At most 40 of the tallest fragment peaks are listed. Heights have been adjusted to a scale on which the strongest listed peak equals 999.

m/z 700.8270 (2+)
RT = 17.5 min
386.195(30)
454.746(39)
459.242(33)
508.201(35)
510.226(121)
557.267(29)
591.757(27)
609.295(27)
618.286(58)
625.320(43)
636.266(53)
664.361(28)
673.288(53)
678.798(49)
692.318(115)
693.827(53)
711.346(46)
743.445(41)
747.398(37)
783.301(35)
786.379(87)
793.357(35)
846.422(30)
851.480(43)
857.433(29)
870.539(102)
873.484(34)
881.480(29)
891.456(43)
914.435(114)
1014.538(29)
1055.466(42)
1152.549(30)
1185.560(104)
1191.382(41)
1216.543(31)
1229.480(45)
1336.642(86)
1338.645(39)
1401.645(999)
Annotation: 510.226: y4, 673.288: y5, 786.379: y6, 914.435: y7, 1216.543: y10, 891.456: b8, 609.295: y5-CH4SO, 1152.549: y10-CH4SO, 711.346: b7-NH3, 692.318: prec-NH3 2+
Leading candidate: IAGNMQLYSM[Oxidation]EK
Confidence: 0.90
PTMs: oxidation on M10
Elemental formula: C59H97N15O20S2
Calculated mass: 1399.6476 Da
Error: -5.8 ppm
Share of listed intensity explained: 23%
Residues whose order the peaks leave open: I1-A2, G3-M5, S9-K12

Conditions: The sample was obtained from Phytophthora nicotianae. Sample details: material: zoospore flagella membrane fraction; time: zoospore stage; medium: V8 liquid medium, then 2% water agar for 7 days, zoospores released in water; extract: membrane-enriched (Mem-PER), SDS-PAGE gel band in-gel tryptic digest. Digestion protease: trypsin. The spectra were recorded on timsTOF Pro.